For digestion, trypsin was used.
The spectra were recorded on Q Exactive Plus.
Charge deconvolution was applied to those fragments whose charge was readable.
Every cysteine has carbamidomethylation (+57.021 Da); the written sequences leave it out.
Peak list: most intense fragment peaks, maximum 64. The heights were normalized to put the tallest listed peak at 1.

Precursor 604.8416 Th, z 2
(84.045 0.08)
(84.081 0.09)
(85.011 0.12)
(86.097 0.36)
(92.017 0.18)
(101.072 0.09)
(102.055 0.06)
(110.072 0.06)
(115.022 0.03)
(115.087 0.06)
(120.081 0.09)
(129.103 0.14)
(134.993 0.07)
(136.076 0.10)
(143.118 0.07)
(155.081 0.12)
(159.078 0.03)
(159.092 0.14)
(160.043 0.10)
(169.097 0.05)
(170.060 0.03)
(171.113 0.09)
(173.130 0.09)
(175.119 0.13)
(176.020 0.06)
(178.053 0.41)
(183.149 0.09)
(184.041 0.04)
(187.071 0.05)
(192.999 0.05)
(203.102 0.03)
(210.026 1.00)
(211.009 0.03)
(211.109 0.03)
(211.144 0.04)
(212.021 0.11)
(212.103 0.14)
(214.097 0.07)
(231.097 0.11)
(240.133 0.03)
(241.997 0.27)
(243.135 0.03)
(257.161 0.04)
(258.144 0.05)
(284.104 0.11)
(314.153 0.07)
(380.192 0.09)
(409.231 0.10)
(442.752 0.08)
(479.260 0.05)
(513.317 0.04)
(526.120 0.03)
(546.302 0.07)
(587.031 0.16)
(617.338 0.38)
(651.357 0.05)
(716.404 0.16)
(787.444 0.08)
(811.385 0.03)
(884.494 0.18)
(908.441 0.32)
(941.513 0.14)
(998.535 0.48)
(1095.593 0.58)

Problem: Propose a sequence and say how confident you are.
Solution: IPGGPAVANSVAR
Chance of being right: 0.99

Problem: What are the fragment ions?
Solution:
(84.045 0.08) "unknown"
(84.081 0.09) "unknown"
(85.011 0.12) "unknown"
(86.097 0.36) "immonium L/I"
(92.017 0.18) "unknown"
(101.072 0.09) "unknown"
(102.055 0.06) "unknown"
(110.072 0.06) "unknown"
(115.022 0.03) "unknown"
(115.087 0.06) "unknown"
(120.081 0.09) "unknown"
(129.103 0.14) "unknown"
(134.993 0.07) "unknown"
(136.076 0.10) "unknown"
(143.118 0.07) "unknown"
(155.081 0.12) "unknown"
(159.078 0.03) "unknown"
(159.092 0.14) "unknown"
(160.043 0.10) "unknown"
(169.097 0.05) "unknown"
(170.060 0.03) "unknown"
(171.113 0.09) "unknown"
(173.130 0.09) "unknown"
(175.119 0.13) "y1+"
(176.020 0.06) "unknown"
(178.053 0.41) "unknown"
(183.149 0.09) "a2+"
(184.041 0.04) "unknown"
(187.071 0.05) "unknown"
(192.999 0.05) "unknown"
(203.102 0.03) "unknown"
(210.026 1.00) "unknown"
(211.009 0.03) "unknown"
(211.109 0.03) "unknown"
(211.144 0.04) "b2+"
(212.021 0.11) "unknown"
(212.103 0.14) "int PGG"
(214.097 0.07) "unknown"
(231.097 0.11) "unknown"
(240.133 0.03) "int SVA-H2O"
(241.997 0.27) "unknown"
(243.135 0.03) "unknown"
(257.161 0.04) "unknown"
(258.144 0.05) "int SVA"
(284.104 0.11) "unknown"
(314.153 0.07) "unknown"
(380.192 0.09) "int PGGPA"
(409.231 0.10) "unknown"
(442.752 0.08) "y9++"
(479.260 0.05) "int PGGPAV"
(513.317 0.04) "unknown"
(526.120 0.03) "unknown"
(546.302 0.07) "y5+"
(587.031 0.16) "unknown"
(617.338 0.38) "y6+"
(651.357 0.05) "unknown"
(716.404 0.16) "y7+"
(787.444 0.08) "y8+"
(811.385 0.03) "unknown"
(884.494 0.18) "y9+"
(908.441 0.32) "unknown"
(941.513 0.14) "y10+"
(998.535 0.48) "y11+"
(1095.593 0.58) "y12+"

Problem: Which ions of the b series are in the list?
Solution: b2.

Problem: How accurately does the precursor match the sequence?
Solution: The calculated m/z comes out at 604.8409, for an error of +1.1 ppm.

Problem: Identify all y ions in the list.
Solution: y1, y5, y6, y7, y8, y9, y10, y11 and y12.

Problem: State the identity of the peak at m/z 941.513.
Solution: You are looking at y10+ at m/z 941.513, which corresponds to the last 10 residues (GPAVANSVAR), charge 1+.